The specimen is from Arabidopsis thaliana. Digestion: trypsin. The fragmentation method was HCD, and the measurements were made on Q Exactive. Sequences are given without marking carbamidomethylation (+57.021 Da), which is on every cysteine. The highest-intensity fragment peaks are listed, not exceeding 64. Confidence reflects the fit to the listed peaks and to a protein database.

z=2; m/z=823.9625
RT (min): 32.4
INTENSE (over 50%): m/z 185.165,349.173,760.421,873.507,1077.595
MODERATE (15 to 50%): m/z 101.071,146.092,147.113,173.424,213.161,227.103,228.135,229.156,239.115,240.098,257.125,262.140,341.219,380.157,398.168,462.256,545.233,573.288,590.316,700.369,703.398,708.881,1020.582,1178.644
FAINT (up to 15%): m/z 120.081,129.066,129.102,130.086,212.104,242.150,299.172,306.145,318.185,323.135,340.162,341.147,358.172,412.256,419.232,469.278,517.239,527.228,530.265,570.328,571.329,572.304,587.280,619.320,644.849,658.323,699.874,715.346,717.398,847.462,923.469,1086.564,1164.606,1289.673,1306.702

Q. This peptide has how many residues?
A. A total of 15 residues.

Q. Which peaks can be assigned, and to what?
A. 147.113: y1; 262.140: y2; 349.173: y3; 462.256: y4; 590.316: y5; 703.398: y6; 760.421: y7; 873.507: y8; 1020.582: y9; 1077.595: y10; 1178.644: y11; 1306.702: y12; 213.161: b2; 341.219: b3; 469.278: b4; 570.328: b5; 129.102: y1-H2O; 130.086: y1-NH3; 572.304: y5-H2O; 573.288: y5-NH3; 1289.673: y12-NH3; 644.849: y12-H2O(2+); 708.881: y13-H2O(2+); 185.165: a2; 228.135: int(VQ); 242.150: int(LQ); 257.125: int(QQ); 299.172: int(GLQ); 306.145: int(TGF); 318.185: int(GFL); 340.162: int(QQT-H2O); 358.172: int(QQT); 412.256: int(LGLQ); 419.232: int(TGFL); 101.071: imm(Q); 120.081: imm(F)

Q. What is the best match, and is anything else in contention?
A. LVQQTGFLGLQLSDK
Probability correct: 0.99

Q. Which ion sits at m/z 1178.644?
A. The identity of the m/z 1178.644 peak is y11: the last 11 residues (TGFLGLQLSDK), charge 1+.

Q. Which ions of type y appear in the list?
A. y1, y2, y3, y4, y5, y6, y7, y8, y9, y10, y11 and y12.